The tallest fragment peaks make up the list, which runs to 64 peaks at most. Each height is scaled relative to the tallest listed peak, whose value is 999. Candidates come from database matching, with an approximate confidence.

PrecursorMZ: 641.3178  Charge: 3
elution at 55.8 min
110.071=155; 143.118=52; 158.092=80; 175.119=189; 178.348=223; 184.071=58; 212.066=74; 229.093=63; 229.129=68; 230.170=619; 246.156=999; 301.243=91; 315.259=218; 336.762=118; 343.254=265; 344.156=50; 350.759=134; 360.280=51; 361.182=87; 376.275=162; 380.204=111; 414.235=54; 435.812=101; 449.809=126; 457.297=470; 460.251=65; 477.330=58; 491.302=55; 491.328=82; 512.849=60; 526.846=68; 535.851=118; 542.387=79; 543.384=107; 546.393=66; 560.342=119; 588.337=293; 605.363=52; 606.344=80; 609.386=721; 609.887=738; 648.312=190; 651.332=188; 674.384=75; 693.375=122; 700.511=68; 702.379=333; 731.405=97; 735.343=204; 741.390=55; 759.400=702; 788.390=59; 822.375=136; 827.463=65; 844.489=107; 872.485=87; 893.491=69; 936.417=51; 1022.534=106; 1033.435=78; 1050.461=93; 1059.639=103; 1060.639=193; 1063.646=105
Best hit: [TMT6plex]-INMNGINNSSGMVDAR 0.99
PTMs: a TMT 6/10/11-plex tag on the N-terminus | Theoretical neutral mass: 1920.9349 Da | Backbone bonds with an ion: 14 of 15 | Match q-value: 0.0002 | Measured neutral mass: 1920.932 Da | Order taken from the database: G11-M12
Peak assignments: 158.092: y1-NH3+, 175.119: y1+, 229.093: internal NN, 229.129: y2-NH3+, 230.170: whole tag, 246.156: y2+, 315.259: a1+, 343.254: b1+, 344.156: y3-NH3+, 361.182: y3+, 457.297: b2+, 460.251: y4+, 560.342: a3+, 588.337: b3+, 648.312: y6+, 674.384: a4+, 702.379: b4+, 731.405: a5+, 735.343: y7+, 741.390: b5-H2O+, 759.400: b5+, 822.375: y8+, 844.489: a6+, 872.485: b6+, 936.417: y9+, 1033.435: y10-NH3+, 1050.461: y10+
Another precursor seems to contribute: [TMT6plex]-GTFASLSELHC[Carbamidomethyl]DK[TMT6plex], 3+, precursor 641.67. Ions: 376.275: y1+, 491.302: y2+, 606.344: b4+, 651.332: y3+, 693.375: b5+, 788.390: y4+, 893.491: b7+, 1022.534: b8+

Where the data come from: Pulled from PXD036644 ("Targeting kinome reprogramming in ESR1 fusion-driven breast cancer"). The study covers Homo sapiens and Mus musculus. Protein digestion was performed with trypsin. Acquisition: HCD on LTQ Orbitrap.